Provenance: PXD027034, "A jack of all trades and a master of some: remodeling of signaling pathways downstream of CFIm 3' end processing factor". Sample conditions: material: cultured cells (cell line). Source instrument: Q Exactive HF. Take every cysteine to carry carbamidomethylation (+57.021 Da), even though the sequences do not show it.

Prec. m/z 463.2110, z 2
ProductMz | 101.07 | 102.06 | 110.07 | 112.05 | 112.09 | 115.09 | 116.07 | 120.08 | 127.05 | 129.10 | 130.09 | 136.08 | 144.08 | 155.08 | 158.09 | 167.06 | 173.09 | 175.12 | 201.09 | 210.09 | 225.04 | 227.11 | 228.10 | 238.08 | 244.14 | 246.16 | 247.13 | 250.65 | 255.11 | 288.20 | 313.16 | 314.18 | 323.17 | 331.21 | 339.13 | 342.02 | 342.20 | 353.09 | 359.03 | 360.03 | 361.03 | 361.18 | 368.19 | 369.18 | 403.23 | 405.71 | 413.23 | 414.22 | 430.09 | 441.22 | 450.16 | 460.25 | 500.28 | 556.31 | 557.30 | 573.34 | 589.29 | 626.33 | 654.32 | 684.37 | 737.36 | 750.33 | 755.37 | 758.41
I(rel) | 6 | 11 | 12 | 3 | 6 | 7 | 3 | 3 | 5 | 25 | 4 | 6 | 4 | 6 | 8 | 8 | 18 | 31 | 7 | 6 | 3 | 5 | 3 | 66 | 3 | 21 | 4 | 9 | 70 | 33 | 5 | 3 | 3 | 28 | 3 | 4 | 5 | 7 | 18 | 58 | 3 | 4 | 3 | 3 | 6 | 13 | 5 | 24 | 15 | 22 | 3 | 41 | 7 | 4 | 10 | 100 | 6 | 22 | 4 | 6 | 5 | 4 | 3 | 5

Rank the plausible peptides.
S[+79.9663]GQIEGVR (prob. 99%)

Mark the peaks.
[(101.07, "imm. Q"), (102.06, "imm. E"), (112.09, "imm. R-NH3"), (127.05, "b2-H3PO4"), (158.09, "y1-NH3"), (175.12, "y1"), (255.11, "b3-H3PO4"), (314.18, "y3-NH3"), (331.21, "y3"), (342.20, "y6-H2O²⁺"), (353.09, "b3"), (368.19, "b4-H3PO4"), (414.22, "prec-H3PO4²⁺"), (460.25, "y4"), (556.31, "y5-NH3"), (573.34, "y5"), (684.37, "y6-NH3"), (758.41, "y7")]